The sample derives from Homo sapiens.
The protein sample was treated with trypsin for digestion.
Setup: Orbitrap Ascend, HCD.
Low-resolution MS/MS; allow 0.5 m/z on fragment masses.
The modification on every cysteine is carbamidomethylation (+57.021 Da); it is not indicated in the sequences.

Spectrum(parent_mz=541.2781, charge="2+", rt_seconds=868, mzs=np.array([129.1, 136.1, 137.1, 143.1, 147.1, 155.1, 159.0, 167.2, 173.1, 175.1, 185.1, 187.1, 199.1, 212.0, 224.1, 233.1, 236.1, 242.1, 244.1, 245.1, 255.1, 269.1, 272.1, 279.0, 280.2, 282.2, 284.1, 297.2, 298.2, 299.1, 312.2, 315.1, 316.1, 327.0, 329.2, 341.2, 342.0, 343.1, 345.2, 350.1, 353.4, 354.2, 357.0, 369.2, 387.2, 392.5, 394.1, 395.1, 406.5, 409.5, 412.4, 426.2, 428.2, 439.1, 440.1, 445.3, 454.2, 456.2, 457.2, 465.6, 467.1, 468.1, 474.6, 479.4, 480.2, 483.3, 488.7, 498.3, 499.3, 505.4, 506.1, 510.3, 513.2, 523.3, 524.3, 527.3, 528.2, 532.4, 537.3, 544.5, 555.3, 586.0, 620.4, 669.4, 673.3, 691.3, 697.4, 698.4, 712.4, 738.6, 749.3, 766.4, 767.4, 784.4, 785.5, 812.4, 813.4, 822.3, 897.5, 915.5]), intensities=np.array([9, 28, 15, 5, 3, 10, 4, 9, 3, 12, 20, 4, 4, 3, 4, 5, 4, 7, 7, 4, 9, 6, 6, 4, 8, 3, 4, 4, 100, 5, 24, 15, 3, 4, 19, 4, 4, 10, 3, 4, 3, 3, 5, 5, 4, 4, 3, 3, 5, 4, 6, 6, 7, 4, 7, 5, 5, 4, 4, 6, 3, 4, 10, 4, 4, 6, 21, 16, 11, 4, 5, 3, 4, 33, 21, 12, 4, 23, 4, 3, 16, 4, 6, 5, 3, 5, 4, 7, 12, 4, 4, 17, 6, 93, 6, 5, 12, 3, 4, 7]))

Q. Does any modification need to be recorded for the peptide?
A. Yes. Reportable: a heavy SILAC label on R1 and a heavy SILAC label on R9.

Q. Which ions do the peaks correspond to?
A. 298.2 y2, 784.4 b7, 532.4 precursor-H2O++, 185.1 y1, 766.4 b7-H2O, 555.3 b5, 712.4 y6-NH3, 527.3 y4, 167.2 y1-H2O, 255.1 y4-H2O++, 280.2 y2-H2O, 915.5 y8, 785.5 b7 iso1, 236.1 b2-H2O, 528.2 y4 iso1, 537.3 b5-H2O

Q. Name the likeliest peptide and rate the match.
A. R(+10.01)SVSDNDIR(+10.01)
Confidence: very high

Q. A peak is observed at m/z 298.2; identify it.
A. m/z 298.2 = y2; the last 2 residues (IR), charge 1+.